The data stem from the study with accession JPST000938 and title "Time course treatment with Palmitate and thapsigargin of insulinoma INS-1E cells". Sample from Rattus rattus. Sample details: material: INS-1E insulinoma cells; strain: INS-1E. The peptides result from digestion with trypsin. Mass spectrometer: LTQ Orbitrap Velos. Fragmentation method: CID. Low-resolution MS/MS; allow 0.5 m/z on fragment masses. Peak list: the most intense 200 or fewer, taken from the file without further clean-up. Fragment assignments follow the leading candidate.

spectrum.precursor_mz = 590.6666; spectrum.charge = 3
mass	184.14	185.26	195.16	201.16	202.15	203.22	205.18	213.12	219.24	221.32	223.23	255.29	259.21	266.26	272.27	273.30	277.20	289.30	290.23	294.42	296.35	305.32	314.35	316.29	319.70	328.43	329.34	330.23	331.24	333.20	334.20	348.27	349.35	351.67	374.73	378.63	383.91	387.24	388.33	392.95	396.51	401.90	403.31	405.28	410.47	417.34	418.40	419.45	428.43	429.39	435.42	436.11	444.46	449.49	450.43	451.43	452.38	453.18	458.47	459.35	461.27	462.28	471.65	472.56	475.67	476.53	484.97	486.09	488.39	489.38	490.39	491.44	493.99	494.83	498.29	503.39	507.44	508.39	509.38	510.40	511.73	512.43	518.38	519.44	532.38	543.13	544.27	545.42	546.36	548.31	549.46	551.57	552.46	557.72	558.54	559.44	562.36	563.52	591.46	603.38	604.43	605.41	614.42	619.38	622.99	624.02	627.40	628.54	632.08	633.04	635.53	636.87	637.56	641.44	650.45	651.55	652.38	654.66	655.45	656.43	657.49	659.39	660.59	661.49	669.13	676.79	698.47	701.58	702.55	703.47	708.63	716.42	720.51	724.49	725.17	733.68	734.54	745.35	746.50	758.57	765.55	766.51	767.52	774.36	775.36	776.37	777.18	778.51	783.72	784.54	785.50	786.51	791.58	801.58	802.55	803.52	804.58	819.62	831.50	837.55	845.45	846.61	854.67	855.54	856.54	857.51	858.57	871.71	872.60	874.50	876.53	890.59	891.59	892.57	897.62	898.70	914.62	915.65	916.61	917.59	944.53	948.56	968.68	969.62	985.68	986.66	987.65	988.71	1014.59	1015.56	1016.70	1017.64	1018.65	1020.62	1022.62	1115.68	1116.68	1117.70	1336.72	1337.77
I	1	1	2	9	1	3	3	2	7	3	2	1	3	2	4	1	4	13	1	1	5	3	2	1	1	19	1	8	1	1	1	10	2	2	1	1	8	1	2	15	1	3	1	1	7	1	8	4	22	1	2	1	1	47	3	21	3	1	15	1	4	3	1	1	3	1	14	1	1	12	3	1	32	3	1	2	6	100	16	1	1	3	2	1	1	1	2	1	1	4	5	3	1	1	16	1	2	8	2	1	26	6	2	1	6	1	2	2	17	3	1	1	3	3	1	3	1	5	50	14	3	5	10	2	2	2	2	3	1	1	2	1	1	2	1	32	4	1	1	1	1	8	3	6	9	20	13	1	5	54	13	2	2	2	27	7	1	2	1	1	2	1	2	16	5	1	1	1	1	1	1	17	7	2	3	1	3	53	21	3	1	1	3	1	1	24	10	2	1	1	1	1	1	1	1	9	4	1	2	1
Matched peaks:
  451.43 y1 +K(itraq8)
  508.39 y2 +G
  655.45 y3 +M(ox)
  328.43 y3(2+)
  784.54 y4 +E
  855.54 y5 +A
  428.43 y5(2+)
  641.44 y9(2+)
  418.40 b1 +(itraq8)-I
  489.38 b2 +A
  604.43 b3 +D
  701.58 b4 +P
  802.55 b5 +T
  401.90 b5(2+)
  915.65 b6 +L
  458.47 b6(2+)
  986.66 b7 +A
  493.99 b7(2+)
  1115.68 b8 +E
  558.54 b8(2+)
  632.08 b9(2+) +M(ox)
  660.59 b10(2+) +G
  766.51 y4-18
  897.62 b6-18
  449.49 b6-18(2+)
  392.95 y4(2+) or b5-18(2+)
  484.97 y6(2+) or b7-18(2+)
  452.38 y1+i
  509.38 y2+i
  605.41 b3+i
  656.43 y3+i
  702.55 b4+i
  785.50 y4+i
  803.52 b5+i
  856.54 y5+i
  898.70 b6-18+i
  916.61 b6+i
  987.65 b7+i
  1116.68 b8+i
Potential peptides:
* (itraq8)-IADPTLAEM(ox)GK(itraq8) (very strong)
Formula: C63[13C]14H132N18[15N]2O24S; Monoisotopic mass: 1768.9854 Da; Error: -4.2 ppm; Share of listed intensity explained: 62%; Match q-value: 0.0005; Measured neutral mass: 1768.978 Da; Order taken from the database: none